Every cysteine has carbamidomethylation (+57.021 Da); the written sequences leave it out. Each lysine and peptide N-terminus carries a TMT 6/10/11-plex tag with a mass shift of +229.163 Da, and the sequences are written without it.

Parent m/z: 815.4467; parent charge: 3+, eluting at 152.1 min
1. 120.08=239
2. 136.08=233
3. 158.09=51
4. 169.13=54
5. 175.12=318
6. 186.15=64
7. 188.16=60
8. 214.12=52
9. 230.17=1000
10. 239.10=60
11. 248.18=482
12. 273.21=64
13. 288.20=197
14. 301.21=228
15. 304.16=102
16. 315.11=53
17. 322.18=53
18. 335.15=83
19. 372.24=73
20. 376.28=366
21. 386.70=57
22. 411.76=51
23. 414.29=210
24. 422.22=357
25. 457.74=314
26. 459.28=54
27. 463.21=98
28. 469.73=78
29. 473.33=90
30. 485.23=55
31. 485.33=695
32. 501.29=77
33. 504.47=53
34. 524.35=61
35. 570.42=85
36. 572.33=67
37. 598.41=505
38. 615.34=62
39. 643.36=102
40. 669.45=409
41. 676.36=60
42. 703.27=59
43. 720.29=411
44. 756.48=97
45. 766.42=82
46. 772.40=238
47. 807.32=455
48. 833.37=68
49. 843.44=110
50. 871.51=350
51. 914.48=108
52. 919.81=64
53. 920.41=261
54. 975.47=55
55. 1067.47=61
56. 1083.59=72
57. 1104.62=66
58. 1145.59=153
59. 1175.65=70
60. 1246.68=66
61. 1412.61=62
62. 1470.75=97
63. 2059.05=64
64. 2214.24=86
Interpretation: AAEAAEAAAAAAAAGSGKLEER
Est. probability: 0.99
Modified residues: only the fixed ones | Calculated mass: 2443.3073 Da | Error: +4.5 ppm | Explained intensity: 27% | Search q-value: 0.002 | Source protein: Zinc finger TRAF-type-containing protein 1 (ZFTRAF1, P0DTL6) | Residues: 83-104 | Taxon: Homo sapiens
Peaks accounted for: 158.09 = y1-17, 175.12 = y1, 230.17 = tag ion, 273.21 = a1, 301.21 = b1, 304.16 = y2, 372.24 = b2, 501.29 = b3, 572.33 = b4, 615.34 = y10-17^2+, 643.36 = b5, 772.40 = b6, 843.44 = b7, 914.48 = b8, 1104.62 = y8, 1175.65 = y9, 1246.68 = y10

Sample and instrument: In terms of species, the sample is from Homo sapiens. Conditions of this sample: material: lung tissue; clinical group: never-smoker lung adenocarcinoma without EGFR or ALK alteration; extract: tryptic peptides, high-pH reversed-phase fraction, global proteome; fraction: 13. Proteins were subjected to digestion with trypsin. The spectra come from Q Exactive, and fragmentation was by HCD.